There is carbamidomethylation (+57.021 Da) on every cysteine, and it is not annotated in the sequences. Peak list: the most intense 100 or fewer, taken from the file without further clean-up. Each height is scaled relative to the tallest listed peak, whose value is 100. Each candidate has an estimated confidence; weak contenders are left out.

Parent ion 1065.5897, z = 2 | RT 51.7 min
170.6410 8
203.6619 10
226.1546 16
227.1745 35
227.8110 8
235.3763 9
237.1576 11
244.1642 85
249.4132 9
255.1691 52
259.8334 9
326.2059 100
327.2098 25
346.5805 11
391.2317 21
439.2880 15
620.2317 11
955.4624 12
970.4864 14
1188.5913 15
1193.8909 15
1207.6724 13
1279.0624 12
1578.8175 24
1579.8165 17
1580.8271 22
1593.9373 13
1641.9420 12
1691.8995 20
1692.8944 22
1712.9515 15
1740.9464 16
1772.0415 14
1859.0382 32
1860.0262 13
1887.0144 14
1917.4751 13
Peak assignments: 226.1546 -> y2-H2O+, 227.1745 -> a2+, 237.1576 -> b2-H2O+, 244.1642 -> y2+, 255.1691 -> b2+, 326.2059 -> b3+, 327.2098 -> b3+ isotope, 391.2317 -> y3+, 439.2880 -> b4+, 1207.6724 -> y10+, 1578.8175 -> y14+, 1579.8165 -> y14+ isotope, 1580.8271 -> y14+ 2nd isotope, 1691.8995 -> y15+, 1692.8944 -> y15+ isotope, 1859.0382 -> a17+, 1860.0262 -> a17+ isotope, 1887.0144 -> b17+
Best candidate: [Acetyl]-LVAILGGQETIRDFIAFPK
ID confidence: 0.40
Neutral mass: 2129.165 Da

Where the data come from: The specimen is from Flavobacterium johnsoniae UW101. Recorded for this sample: strain: UW101; material: soluble fraction; extract: SDS-PAGE gel bands, trypsin digest. Proteins were proteolysed with trypsin. MS used: Orbitrap Fusion Lumos.